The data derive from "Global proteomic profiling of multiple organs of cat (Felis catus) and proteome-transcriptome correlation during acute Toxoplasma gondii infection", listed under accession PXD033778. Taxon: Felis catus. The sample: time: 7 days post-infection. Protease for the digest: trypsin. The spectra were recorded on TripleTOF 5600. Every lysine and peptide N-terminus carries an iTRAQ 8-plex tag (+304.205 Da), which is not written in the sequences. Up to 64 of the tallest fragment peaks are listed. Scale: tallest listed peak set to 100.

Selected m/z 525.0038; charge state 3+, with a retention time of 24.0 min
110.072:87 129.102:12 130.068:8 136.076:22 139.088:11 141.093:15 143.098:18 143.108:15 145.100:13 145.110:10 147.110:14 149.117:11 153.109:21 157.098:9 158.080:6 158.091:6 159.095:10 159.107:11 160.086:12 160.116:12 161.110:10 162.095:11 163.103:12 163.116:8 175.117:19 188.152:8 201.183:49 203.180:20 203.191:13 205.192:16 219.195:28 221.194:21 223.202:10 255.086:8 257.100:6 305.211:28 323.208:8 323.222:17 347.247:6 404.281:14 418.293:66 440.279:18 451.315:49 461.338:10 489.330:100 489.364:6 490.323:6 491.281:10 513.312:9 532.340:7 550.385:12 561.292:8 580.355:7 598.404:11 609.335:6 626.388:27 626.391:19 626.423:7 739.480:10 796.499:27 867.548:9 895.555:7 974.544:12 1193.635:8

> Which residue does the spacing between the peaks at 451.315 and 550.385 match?
For a gap of 99.070, the match is valine (V), with residue mass 99.068.

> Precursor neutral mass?
It comes to 1571.990 Da, via (m/z − 1.00728) × 3.

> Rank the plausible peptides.
LAHLGVQVK
Confidence: 0.99
Also possible: none

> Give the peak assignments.
451.315 = y1+ +K, 550.385 = y2+ +V, 418.293 = b1+ +L, 489.330 = b2+ +A, 626.391 = b3+ +H, 739.480 = b4+ +L, 796.499 = b5+ +G, 895.555 = b6+ +V, 461.338 = a2+, 598.404 = a3+, 110.072 = H immonium, 305.211 = intact tag

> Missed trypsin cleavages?
None present.

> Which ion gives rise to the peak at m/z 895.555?
The signal at m/z 895.555 is annotated b6+: the first 6 residues (LAHLGV), charge 1+.

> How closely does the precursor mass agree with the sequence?
By calculation the m/z is 525.0064, which means an error of -4.9 ppm.